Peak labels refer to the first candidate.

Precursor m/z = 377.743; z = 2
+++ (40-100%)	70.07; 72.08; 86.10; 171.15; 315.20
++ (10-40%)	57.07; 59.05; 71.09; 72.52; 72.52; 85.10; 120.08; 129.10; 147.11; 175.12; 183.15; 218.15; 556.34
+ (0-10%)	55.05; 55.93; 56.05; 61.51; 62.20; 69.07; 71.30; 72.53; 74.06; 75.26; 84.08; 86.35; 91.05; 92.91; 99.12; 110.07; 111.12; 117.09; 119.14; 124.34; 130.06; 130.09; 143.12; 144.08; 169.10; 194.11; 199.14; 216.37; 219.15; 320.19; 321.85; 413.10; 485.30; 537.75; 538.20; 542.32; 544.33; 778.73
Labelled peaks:
ion	m/z
y(1)	147.11
y(2)	218.15
y(3)	315.20
y(6)	556.34
b(2)	199.14
y(1)-18	129.10
y(1)-17	130.09
a(2)	171.15
int PA	169.10
P immonium	70.07
V immonium	72.08
K-17 immonium	84.08
L/I immonium	86.10
Assignment: VVAGIPAK
Reliability: 95%
Modifications: none
Matched intensity: 55%
Backbone bonds with an ion: 4 of 7
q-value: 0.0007
Protein: Phosphoribosylformylglycinamidine synthase subunit PurL (purL, A0A0K2G9U4)
Position in protein: 355-362
Species: Nitrospira moscoviensis
Precursor neutral mass: 753.471 Da
Stretches of unproven order: A3-I5

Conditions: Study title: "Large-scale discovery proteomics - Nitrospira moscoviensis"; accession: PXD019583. Species sampled: Nitrospira moscoviensis. Sample conditions: run type: fraction series; strain: M-1; genome: NZ_CP011801.1; material: cells; medium: NOB mineral salts medium with nitrite; setting: membrane bioreactor, steady state; extract: soluble protein fraction, high pH reversed-phase fractionated; fraction: high pH fraction 5. Protein digestion was performed with trypsin. Instrument of acquisition: Q Exactive.